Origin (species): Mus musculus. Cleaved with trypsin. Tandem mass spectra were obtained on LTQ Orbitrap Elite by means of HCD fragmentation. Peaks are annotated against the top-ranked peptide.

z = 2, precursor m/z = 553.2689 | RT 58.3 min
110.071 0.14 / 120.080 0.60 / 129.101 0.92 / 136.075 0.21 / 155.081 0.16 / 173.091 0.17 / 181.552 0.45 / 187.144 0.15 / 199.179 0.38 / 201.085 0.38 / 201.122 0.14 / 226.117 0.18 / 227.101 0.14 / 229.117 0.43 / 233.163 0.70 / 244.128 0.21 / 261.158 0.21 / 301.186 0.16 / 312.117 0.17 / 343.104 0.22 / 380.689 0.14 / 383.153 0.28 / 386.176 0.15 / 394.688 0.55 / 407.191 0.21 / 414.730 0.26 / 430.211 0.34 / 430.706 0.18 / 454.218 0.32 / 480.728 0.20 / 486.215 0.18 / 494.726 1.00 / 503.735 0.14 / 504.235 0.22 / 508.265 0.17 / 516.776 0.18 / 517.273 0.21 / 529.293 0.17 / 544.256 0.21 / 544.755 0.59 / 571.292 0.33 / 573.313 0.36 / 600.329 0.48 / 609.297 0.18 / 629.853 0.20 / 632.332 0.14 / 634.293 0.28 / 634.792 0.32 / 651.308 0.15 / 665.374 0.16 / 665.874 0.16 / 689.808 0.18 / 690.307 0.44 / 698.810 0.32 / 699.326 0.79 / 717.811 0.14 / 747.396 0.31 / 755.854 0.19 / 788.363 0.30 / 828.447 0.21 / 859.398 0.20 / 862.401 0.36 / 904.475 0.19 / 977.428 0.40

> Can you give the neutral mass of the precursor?
1104.523 Da, found by subtracting 1.00728 from the m/z and multiplying the difference by 2.

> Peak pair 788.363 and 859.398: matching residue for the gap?
That is a gap of 71.035, so it matches alanine (A) (residue mass 71.037).

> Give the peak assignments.
862.401 -> y7; 977.428 -> y8 +D; 244.128 -> b2 +KD; 407.191 -> b3 +Y; 504.235 -> b4 +P; 651.308 -> b5 +F; 788.363 -> b6 +H; 394.688 -> b6++; 859.398 -> b7 +A; 430.211 -> b7++; 494.726 -> b8++ +E; 229.117 -> y2-H2O; 226.117 -> b2-H2O; 227.101 -> b2-NH3; 634.293 -> b5-NH3; 386.176 -> b6-NH3++; 486.215 -> b8-NH3++; 544.256 -> precursor-H2O++; 544.755 -> precursor-NH3++; 110.071 -> immonium H; 120.080 -> immonium F; 136.075 -> immonium Y

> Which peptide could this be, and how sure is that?
KDYPFHAEV (99%)

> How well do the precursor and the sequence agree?
m/z (calc) = 553.2693; error = -0.7 ppm.